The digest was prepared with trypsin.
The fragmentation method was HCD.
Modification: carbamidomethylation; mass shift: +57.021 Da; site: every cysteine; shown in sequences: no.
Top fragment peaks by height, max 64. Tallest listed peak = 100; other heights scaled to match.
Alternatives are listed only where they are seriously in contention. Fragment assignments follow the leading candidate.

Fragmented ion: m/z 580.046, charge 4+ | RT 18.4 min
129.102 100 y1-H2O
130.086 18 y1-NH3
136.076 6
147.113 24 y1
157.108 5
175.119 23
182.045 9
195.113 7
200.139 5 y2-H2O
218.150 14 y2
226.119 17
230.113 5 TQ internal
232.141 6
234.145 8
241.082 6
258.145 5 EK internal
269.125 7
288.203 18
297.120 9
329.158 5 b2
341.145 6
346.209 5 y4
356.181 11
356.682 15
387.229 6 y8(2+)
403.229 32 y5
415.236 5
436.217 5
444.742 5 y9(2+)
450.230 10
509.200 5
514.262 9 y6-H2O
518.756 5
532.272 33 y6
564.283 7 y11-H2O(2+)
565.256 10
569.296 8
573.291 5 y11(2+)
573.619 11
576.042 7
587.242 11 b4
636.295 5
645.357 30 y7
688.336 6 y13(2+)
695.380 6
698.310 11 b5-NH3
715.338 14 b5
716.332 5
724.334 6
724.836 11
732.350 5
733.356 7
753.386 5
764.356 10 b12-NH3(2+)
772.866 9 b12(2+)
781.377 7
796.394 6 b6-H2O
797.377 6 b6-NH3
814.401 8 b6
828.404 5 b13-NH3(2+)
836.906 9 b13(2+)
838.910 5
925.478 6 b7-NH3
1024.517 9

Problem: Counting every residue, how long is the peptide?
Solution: Residues: 20.

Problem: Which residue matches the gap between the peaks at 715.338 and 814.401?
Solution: It works out to 99.063, which fits valine (V) (residue mass 99.068).

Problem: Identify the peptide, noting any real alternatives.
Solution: (carb)-EREEKVKETQEDKLEGGAAK
Match probability: 99%

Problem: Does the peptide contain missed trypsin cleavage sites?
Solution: 4, on the C-terminal side of R2, K5, K7 and K13.

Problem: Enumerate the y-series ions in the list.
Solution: y1, y2, y4, y5, y6, y7, y8, y9, y11 and y13.

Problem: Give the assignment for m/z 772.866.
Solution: It is b12(2+) at m/z 772.866: the first 12 residues (EREEKVKETQED), charge 2+.

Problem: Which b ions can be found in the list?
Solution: b2, b4, b5, b6, b12 and b13.